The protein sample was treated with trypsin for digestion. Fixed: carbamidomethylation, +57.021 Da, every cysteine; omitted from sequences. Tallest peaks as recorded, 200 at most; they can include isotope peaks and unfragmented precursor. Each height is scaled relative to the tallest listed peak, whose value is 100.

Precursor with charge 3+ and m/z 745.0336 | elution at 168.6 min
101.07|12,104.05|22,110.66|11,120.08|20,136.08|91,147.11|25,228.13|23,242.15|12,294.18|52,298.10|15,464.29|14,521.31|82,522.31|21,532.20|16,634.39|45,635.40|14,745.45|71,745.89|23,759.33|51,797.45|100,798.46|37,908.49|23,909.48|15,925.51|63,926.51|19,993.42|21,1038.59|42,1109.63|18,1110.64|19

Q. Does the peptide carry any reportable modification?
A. No, nothing to report.

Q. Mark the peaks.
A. 101.07 Imm-Q, 104.05 Imm-M, 120.08 Imm-F, 136.08 Imm-Y, 147.11 y1, 228.13 internal NL, 242.15 internal LQ, 294.18 y2, 298.10 b3-H2O, 464.29 y4, 521.31 y5, 522.31 y5 13C, 532.20 b5-H2O, 634.39 y6, 635.40 y6 13C, 759.33 b7-H2O, 797.45 y7, 798.46 y7 13C, 908.49 y8-NH3, 909.48 y8-NH3 13C, 925.51 y8, 926.51 y8 13C, 993.42 b9, 1038.59 y9, 1109.63 y10, 1110.64 y10 13C

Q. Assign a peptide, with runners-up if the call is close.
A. EGEYANLSEMALQYLGGIFK
ID confidence: 0.99
Other candidates: -

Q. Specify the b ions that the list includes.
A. b9.

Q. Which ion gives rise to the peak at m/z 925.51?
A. At m/z 925.51 the ion is y8, which denotes the last 8 residues (QYLGGIFK), charge 1+.